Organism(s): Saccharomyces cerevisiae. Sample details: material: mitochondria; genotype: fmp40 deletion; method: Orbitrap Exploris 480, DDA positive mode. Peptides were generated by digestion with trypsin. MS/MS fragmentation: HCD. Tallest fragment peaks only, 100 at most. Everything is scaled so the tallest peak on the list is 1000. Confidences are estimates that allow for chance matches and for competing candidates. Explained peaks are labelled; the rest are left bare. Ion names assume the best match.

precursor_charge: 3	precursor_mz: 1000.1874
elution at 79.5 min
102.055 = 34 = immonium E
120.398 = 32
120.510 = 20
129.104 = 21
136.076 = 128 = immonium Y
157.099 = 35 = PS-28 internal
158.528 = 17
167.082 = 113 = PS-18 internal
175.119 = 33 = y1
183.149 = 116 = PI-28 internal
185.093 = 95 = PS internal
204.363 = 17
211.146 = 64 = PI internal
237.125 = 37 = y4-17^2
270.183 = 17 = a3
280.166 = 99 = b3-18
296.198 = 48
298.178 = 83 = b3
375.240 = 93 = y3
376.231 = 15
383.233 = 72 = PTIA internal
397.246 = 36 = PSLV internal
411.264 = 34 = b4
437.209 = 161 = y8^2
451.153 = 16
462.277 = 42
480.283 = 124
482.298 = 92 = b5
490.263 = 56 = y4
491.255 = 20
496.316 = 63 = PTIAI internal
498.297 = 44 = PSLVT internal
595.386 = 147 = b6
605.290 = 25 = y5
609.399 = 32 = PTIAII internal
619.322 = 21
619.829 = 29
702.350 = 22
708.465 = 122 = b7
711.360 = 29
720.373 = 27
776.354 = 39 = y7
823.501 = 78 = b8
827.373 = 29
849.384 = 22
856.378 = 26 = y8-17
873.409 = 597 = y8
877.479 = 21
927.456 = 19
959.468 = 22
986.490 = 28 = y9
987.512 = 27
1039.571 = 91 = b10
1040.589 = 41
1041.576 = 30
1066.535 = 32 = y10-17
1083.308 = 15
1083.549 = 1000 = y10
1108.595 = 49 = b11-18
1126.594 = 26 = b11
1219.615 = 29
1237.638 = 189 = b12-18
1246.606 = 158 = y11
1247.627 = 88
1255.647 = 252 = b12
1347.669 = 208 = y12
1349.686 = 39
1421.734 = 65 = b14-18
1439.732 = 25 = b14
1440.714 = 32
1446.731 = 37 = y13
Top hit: VPTIAIIDTDSEPSLVTYPIPGNDDSLR
Reliability: very strong, 98%
Calculated monoisotopic mass: 2997.5183 Da; Error: +7.4 ppm; Intensity explained: 84%; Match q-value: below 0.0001; Source protein: Small ribosomal subunit protein uS2m (MRP4, P32902); Position in protein: 340-367; Order not shown by the fragments: V1-T3, T9-D10, P13-S14, G22-N23, S26-L27